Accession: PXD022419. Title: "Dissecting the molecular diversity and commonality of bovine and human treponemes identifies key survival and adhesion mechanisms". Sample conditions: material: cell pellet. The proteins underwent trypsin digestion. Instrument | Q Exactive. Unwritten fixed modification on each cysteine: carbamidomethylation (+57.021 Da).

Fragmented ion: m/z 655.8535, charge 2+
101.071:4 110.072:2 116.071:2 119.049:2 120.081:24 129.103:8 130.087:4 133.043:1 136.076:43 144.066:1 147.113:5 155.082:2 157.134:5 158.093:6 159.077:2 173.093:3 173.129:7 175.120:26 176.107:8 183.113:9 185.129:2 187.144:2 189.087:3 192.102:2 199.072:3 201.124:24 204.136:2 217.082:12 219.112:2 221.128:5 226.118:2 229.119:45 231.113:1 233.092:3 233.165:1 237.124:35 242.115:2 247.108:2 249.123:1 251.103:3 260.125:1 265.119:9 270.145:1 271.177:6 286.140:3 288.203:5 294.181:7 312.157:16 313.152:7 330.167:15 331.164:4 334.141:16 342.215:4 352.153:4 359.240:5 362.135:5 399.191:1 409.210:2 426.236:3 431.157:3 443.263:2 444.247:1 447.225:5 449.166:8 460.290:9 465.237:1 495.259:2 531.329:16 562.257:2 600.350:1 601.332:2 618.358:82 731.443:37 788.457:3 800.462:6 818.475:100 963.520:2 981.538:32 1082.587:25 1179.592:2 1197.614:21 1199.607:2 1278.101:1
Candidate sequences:
  IDTYSISATAIR | 0.99
Modifications: none; Mass error: +3.6 ppm; Matched intensity: 81%; Bond coverage: 11 of 11; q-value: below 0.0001; Neutral mass: 1309.692 Da
Identified fragments:
175.120 y1
288.203 y2
359.240 y3
460.290 y4
531.329 y5
618.358 y6
731.443 y7
818.475 y8
981.538 y9
1082.587 y10
1197.614 y11
229.119 b2
330.167 b3
158.093 y1-NH3
271.177 y2-NH3
342.215 y3-NH3
443.263 y4-NH3
600.350 y6-H2O
601.332 y6-NH3
800.462 y8-H2O
963.520 y9-H2O
1179.592 y11-H2O
312.157 b3-H2O
562.257 b5-H2O
201.124 a2
155.082 int AT-H2O
157.134 int AI-CO
159.077 int SA
173.093 int AT
185.129 int AI
189.087 int DT-CO
199.072 int DT-H2O
217.082 int DT
233.092 int YS-H2O
237.124 int TY-CO
242.115 int SAT-H2O
247.108 int TY-H2O
251.103 int YS
260.125 int SAT
265.119 int TY
331.164 int SATA
334.141 int TYS-H2O
352.153 int TYS
465.237 int TYSI
136.076 Imm-Y